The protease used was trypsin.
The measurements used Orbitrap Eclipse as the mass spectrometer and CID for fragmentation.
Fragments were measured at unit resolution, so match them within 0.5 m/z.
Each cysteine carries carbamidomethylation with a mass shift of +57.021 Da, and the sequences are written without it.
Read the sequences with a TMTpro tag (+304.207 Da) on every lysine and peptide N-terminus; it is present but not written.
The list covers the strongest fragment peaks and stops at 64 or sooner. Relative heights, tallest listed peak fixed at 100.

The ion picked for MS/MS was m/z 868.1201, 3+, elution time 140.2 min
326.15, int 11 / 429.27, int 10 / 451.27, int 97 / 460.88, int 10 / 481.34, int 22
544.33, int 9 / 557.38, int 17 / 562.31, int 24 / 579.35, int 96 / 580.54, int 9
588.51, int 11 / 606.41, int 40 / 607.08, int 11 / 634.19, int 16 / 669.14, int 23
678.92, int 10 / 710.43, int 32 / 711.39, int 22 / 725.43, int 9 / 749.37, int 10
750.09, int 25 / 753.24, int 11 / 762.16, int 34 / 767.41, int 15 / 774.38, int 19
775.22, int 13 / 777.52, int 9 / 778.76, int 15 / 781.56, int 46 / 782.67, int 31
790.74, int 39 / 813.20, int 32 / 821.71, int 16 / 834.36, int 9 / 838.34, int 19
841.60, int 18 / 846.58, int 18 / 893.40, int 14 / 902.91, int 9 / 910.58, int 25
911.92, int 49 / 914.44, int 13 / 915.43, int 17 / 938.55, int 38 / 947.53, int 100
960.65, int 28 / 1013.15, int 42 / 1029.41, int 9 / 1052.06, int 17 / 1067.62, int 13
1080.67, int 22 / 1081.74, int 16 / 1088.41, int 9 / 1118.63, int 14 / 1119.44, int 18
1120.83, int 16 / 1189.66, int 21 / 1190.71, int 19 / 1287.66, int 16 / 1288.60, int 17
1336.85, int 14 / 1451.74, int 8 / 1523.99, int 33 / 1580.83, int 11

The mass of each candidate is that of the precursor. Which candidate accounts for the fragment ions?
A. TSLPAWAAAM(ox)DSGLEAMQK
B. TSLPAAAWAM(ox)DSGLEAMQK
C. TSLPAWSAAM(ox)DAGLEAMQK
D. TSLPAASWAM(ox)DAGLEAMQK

Result: C, TSLPAWSAAM(ox)DAGLEAMQK.

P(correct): 99%
Marked peaks: y1 (451.27), y2-NH3 (562.31), y2 (579.35), y2 M+1 (580.54), b3 (606.41), y9++ (634.19), b10++ (669.14), y3 (710.43), b12++ (762.16), b5 (774.38), y12++ (778.76), y4 (781.56), b13++ (790.74), y5-NH3 (893.40), y5 (910.58), b15++ (911.92), y14++ (915.43), b6 (960.65), b18-H2O++ (1067.62), y7 (1080.67), y7 M+1 (1081.74), b8 (1118.63), b9 (1189.66), b9 M+1 (1190.71), b10 (1336.85), b11 (1451.74)